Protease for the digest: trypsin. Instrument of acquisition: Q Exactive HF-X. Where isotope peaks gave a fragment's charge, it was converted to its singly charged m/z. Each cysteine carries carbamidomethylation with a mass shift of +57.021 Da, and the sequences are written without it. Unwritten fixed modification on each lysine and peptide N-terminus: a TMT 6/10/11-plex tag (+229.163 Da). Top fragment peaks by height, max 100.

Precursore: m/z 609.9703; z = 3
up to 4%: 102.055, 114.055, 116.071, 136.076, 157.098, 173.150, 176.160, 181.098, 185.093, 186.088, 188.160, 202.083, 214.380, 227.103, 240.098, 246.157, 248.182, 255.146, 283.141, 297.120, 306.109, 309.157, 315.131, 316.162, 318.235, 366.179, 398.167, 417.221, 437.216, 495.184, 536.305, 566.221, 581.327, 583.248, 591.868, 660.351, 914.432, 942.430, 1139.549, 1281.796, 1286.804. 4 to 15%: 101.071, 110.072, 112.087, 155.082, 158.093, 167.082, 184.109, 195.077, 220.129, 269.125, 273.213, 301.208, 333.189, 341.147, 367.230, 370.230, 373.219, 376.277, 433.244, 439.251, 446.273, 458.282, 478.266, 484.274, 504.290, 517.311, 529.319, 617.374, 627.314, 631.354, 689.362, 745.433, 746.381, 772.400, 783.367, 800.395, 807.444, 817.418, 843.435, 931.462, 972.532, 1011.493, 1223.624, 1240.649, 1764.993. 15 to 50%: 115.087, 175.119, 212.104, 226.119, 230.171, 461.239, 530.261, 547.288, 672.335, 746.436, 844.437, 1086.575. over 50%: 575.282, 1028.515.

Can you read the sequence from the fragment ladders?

The precursor's neutral mass is 1826.889 Da, given m/z 609.9703 and charge 3+.

y-ion series, C-terminus onward, starting at 19.018 (water plus a proton):
y1 175.119: +156.101 = R
y2 246.157: +71.038 = A
y3 333.189: +87.032 = S
y4 446.273: +113.084 = L/I
y5 517.311: +71.038 = A
y6 631.354: +114.043 = N
y? 817.418: +186.064 = a gap (could be W, or A + D, or E + G, in either order)
y? 931.462: +114.044 = N
y? 1028.515: +97.053 = P
How far from the last y ion to MH+? 799.38 = residues not identified by this step

b fragments, read from the N-terminus, starting with one proton (1.007):
b1 301.208: +300.201 = A with the terminal +229.16
b2 461.239: +160.031 = C(+57.02)
b3 575.282: +114.043 = N
b4 672.335: +97.053 = P
b5 800.395: +128.060 = Q
b7 1011.493: +211.098 = a gap (could be N + P, in either order)

Sequence with mass gaps: ACNPQPN(186.064 Da)NALSAR. Any L could be I.

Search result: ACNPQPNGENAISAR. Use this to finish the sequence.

The gap of 186.064 is GE, calculated 186.064.
Peptide mass: 1826.890 Da (calculated).

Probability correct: 0.99
Annotated peaks: 101.071 [Q immonium]; 102.055 [E immonium]; 112.087 [R-NH3 immonium]; 158.093 [y1-NH3+]; 175.119 [y1+]; 184.109 [internal-NP-CO]; 186.088 [internal-NA]; 212.104 [internal-NP]; 226.119 [internal-PQ]; 230.171 [tag ion]; 246.157 [y2+]; 269.125 [internal-PNG]; 273.213 [a1+]; 297.120 [internal-ENA-H2O]; 301.208 [b1+]; 315.131 [internal-ENA]; 316.162 [y3-NH3+]; 333.189 [y3+]; 398.167 [internal-PNGE]; 433.244 [a2+]; 437.216 [internal-NPQP]; 446.273 [y4+]; 461.239 [b2+]; 517.311 [y5+]; 547.288 [a3+]; 575.282 [b3+]; 583.248 [internal-PNGENA]; 627.314 [y12++]; 631.354 [y6+]; 672.335 [b4+]; 772.400 [a5+]; 783.367 [b5-NH3+]; 800.395 [b5+]; 817.418 [y8+]; 914.432 [y9-NH3+]; 931.462 [y9+]; 1011.493 [b7+]; 1028.515 [y10+]; 1139.549 [y11-NH3+]